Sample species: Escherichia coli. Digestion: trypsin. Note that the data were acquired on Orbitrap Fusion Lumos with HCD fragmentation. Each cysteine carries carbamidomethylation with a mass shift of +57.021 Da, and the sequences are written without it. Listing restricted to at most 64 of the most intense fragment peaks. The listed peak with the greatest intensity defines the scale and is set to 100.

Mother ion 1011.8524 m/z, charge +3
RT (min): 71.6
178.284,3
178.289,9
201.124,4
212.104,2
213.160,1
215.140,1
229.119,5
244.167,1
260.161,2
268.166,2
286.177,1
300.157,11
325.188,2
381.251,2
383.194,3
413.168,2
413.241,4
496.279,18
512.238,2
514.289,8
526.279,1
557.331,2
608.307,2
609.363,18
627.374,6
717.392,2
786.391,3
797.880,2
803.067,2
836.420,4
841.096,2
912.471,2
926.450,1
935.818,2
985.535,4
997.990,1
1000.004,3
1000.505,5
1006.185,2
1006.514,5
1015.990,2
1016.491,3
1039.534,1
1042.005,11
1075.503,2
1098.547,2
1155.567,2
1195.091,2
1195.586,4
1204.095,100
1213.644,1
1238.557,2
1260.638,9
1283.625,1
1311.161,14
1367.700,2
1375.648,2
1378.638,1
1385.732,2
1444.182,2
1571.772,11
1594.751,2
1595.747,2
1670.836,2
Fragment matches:
717.392: y6
1075.503: y9
1375.648: y12
1571.772: y14
786.391: y14²⁺
1670.836: y15
1042.005: y19²⁺
1098.547: y20²⁺
1155.567: y21²⁺
1204.095: y22²⁺
1260.638: y23²⁺
1311.161: y24²⁺
1367.700: y25²⁺
935.818: y26³⁺
229.119: b2
300.157: b3
413.241: b4
514.289: b5
627.374: b6
1195.091: y22-H2O²⁺
1195.586: y22-NH3²⁺
496.279: b5-H2O
609.363: b6-H2O
201.124: a2
1006.185: p-NH3³⁺
212.104: internal PN
215.140: internal LT
268.166: internal ALT-H2O
286.177: internal ALT
325.188: internal IPN
413.168: internal PADE
512.238: internal PADEV
608.307: internal PNLPAD
1006.514: p-NH3³⁺ M+1
Sequence: DIALTIPNLPADEVPVGKDENDNVE(+14.02)VSR
Confidence: very low
Also possible: none found